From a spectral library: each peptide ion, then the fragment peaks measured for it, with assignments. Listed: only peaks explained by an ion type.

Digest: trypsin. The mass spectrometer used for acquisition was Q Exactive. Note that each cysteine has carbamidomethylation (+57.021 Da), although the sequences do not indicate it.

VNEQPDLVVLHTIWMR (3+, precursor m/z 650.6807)
x=1055.581 y=100 <y(8)>
x=956.515 y=99 <y(7)>
x=843.427 y=96 <y(6)>
x=326.172 y=92 <PDL internal>
x=213.088 y=88 <PD internal>
x=214.119 y=79 <b(2)>
x=706.370 y=51 <y(5)>
x=425.239 y=46 <PDLV internal>
x=175.119 y=45 <y(1)>
x=197.092 y=41 <b(2)-NH3>
x=244.093 y=35 <NE internal>
x=1154.645 y=35 <y(9)>
x=343.161 y=33 <b(3)>
x=492.239 y=29 <y(3)>
x=159.092 y=28 <Imm-W>
x=1479.815 y=25 <y(12)>
x=740.914 y=23 <y(12) 2+ M+1>
x=605.323 y=21 <y(4)>
x=326.135 y=21 <b(3)-NH3>
x=795.931 y=21 <y(13)-NH3 2+>
x=240.099 y=20 <EQ-H2O internal>
x=201.124 y=19 <DL-CO internal>
x=740.407 y=19 <y(12) 2+>
x=795.431 y=16 <y(13)-H2O 2+>
x=372.154 y=16 <NEQ internal>
x=325.150 y=15 <b(3)-H2O>
x=226.083 y=15 <NE-H2O internal>
x=524.306 y=15 <PDLVV internal>
x=185.165 y=15 <LV-CO internal>
x=422.220 y=14 <y(6) 2+>
x=185.092 y=14 <PD-CO internal>
x=328.187 y=14 <DLV internal>
x=1267.725 y=13 <y(10)>
x=216.099 y=13 <NE-CO internal>
x=229.119 y=13 <DL internal>
x=258.110 y=13 <EQ internal>
x=306.158 y=12 <y(2)>
x=186.124 y=11 <a(2)>
x=199.145 y=10 <VV internal>
x=213.160 y=9 <LV internal>
Probability correct: 99%